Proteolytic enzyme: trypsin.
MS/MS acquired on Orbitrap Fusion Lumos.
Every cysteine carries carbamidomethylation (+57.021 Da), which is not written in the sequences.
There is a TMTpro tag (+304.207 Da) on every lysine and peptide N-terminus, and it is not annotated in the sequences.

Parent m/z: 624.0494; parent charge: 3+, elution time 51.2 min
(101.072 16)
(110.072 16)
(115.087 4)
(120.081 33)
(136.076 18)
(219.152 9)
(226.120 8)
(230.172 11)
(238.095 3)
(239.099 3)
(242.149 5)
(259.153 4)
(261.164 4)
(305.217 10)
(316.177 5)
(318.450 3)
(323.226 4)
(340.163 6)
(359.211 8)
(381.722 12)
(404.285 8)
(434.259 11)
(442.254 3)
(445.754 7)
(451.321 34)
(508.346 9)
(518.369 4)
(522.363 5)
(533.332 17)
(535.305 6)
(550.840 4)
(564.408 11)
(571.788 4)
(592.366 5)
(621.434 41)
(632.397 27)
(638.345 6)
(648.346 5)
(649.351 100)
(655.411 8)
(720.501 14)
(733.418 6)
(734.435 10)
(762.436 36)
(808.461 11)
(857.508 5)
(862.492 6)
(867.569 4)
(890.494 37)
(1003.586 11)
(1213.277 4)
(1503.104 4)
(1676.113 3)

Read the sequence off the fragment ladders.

The precursor sits at m/z 624.0494 with charge 3+, so the neutral mass is 1869.126 Da.

y ladder as read from the C-terminus, with water plus a proton (19.018) as the base:
y1 451.321: +432.303 = K(+304.21)
y2 564.408: +113.087 = L/I
y3 621.434: +57.026 = G
y4 720.501: +99.067 = V
y5 867.569: +147.068 = F
Going from the last y ion to the whole peptide (MH+): 1002.56 = a stretch that the mass alone does not identify

b series read N-terminus first; origin at a proton (1.007):
b1 434.259: +433.252 = E with the terminal +304.21
b2 535.305: +101.046 = T
b3 649.351: +114.046 = N
b4 762.436: +113.085 = L/I
b5 890.494: +128.058 = Q
b6 1003.586: +113.092 = L/I

Record: peptide ETNIQLFVGLK, matched; mass 1869.122 Da, calculated. Caveat: nothing in these steps tells L from I.

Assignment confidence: 99%
Assignments: 101.07 imm. Q, 120.08 imm. F, 242.15 internal IQ, 261.16 internal LF, 305.22 intact tag, 434.26 b1, 451.32 y1, 535.31 b2, 564.41 y2, 621.43 y3, 649.35 b3, 720.50 y4, 762.44 b4, 867.57 y5, 890.49 b5, 1003.59 b6